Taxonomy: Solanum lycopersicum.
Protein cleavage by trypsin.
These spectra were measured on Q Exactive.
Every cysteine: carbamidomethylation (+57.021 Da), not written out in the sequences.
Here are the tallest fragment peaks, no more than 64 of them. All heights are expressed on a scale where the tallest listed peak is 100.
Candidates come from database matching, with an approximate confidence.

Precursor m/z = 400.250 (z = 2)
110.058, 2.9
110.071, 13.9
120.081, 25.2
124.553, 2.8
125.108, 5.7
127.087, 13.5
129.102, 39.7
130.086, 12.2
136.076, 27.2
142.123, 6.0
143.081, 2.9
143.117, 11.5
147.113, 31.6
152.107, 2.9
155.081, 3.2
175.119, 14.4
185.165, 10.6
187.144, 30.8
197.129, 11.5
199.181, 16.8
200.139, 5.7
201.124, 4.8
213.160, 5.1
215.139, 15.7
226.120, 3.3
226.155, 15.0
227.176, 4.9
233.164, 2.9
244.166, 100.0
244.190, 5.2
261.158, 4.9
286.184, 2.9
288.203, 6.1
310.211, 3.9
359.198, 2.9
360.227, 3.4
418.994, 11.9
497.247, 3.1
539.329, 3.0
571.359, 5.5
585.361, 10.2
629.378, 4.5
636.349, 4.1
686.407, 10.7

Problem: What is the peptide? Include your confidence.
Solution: LTILDPK
ID confidence: 98%

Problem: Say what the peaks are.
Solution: y1 +K = 147.113, y2 +P = 244.166, y5 +ILD = 585.361, y6 +T = 686.407, b2 +LT = 215.139, y1-H2O = 129.102, y1-NH3 = 130.086, y2-H2O = 226.155, b2-H2O = 197.129, b3-H2O = 310.211, a2 = 187.144, int(IL-CO) = 199.181, int(IL) = 227.176

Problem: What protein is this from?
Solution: GLYCOALKALOID METABOLISM 6 (GAME6, A0A3Q7H9W3), residues 104 to 110; it is shared, with other genes numbering 1.

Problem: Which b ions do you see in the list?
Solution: b2.

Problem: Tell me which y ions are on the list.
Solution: y1, y2, y5 and y6.